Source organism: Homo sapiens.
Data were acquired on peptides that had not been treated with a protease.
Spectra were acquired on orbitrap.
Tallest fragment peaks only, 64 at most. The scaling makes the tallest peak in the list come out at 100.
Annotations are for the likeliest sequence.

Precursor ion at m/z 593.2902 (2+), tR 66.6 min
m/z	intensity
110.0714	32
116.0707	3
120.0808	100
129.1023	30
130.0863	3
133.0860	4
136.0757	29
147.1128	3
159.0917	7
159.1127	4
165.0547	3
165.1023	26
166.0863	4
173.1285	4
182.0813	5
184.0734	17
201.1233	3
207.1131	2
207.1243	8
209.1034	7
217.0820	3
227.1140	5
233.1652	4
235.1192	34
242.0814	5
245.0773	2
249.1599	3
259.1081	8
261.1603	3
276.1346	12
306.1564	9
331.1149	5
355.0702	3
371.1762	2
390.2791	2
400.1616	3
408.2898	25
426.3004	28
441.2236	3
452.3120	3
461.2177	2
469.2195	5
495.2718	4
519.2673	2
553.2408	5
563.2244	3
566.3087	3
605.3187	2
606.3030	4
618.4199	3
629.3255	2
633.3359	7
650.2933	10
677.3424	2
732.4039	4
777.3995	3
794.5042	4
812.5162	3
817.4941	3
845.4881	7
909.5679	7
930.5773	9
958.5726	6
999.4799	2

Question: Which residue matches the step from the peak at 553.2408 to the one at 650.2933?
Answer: Between the peaks lies a gap of 97.0525, matching proline (P), for which the residue mass is 97.0528.

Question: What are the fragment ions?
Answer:
y1: 182.0813
y4: 553.2408
y5: 650.2933
b2: 276.1346
b5: 633.3359
b2-NH3: 259.1081
int(PHA): 306.1564
int(PHAY): 469.2195
int(FLPH): 495.2718
imm H: 110.0714
imm F: 120.0808
imm Y: 136.0757

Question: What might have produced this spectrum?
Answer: FQFLPHAYY, firm

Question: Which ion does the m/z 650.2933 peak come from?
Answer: m/z 650.2933 = y5; the last 5 residues (PHAYY), charge 1+.

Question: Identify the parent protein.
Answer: DNA-directed RNA polymerase I subunit RPA1 (POLR1A, O95602), residues 1319 to 1327.

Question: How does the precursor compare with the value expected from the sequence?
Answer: Against the calculated m/z of 593.2900, the error is +0.3 ppm.